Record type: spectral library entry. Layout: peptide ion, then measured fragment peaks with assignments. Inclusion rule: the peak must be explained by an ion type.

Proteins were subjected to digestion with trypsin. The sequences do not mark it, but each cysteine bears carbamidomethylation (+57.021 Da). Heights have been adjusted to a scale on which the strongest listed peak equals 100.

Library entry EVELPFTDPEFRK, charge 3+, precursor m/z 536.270
"217.127","5" <y3-NH3++>
"330.171","4" <y5-NH3++>
"338.686","8" <y5++>
"340.150","8" <b3-H2O>
"358.154","16" <b3>
"450.281","11" <y3>
"559.783","13" <y9-H2O++>
"568.785","100" <y9++>
"579.320","5" <y4>
"625.327","13" <y10++>
"658.371","4" <y5-H2O>
"676.370","78" <y5>
"791.400","24" <y6>
"892.448","25" <y7>
"1039.526","15" <y8>
"1361.681","14" <y11-NH3>
"1378.693","25" <y11>
Confidence: confident

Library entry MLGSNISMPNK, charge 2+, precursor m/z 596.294
"217.132","10" <a2>
"261.151","7" <y2>
"358.200","19" <y3>
"389.191","7" <b4>
"489.238","10" <y4>
"503.226","17" <b5>
"521.761","11" <y10-H2O++>
"530.771","12" <y10++>
"576.272","37" <y5>
"816.365","7" <b8-H2O>
"947.459","100" <y9>
"1028.465","12" <b10-NH3>
Confidence: confident